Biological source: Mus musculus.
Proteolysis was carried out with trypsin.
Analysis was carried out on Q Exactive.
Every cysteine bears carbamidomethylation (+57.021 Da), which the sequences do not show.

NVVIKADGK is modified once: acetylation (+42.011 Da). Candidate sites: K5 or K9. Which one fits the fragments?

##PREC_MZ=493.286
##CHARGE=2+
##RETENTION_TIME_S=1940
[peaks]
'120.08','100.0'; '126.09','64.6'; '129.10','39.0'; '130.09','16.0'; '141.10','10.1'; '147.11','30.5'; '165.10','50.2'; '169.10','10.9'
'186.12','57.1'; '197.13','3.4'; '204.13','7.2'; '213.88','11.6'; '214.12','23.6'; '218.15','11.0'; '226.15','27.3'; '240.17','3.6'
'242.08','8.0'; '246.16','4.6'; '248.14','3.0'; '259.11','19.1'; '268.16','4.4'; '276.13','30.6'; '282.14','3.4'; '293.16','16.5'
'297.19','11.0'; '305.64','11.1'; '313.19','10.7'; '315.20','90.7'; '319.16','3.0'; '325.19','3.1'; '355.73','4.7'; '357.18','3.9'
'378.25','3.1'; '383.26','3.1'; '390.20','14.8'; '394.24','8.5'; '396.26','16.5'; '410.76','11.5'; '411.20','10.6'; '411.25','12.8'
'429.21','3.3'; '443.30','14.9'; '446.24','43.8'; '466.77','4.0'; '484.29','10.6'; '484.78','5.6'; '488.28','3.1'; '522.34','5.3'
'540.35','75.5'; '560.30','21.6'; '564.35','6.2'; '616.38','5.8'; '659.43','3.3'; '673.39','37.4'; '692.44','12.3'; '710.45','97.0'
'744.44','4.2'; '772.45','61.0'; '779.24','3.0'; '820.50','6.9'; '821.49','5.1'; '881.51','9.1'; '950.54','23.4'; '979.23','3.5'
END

On the basis of y1 at 147.11, y2 at 204.13 and y4 at 390.20, the site that fits is K5, not K9. Localized to K5: NVVIK(ac)ADGK.

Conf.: 99%
Fragment ions: 147.11 y1; 204.13 y2; 319.16 y3; 390.20 y4; 560.30 y5; 673.39 y6; 772.45 y7; 214.12 b2; 313.19 b3; 129.10 y1-H2O; 130.09 y1-NH3; 186.12 a2; 357.18 K(ac)AD internal; 383.26 VIK(ac) internal; 126.09 Imm-K(ac)-NH3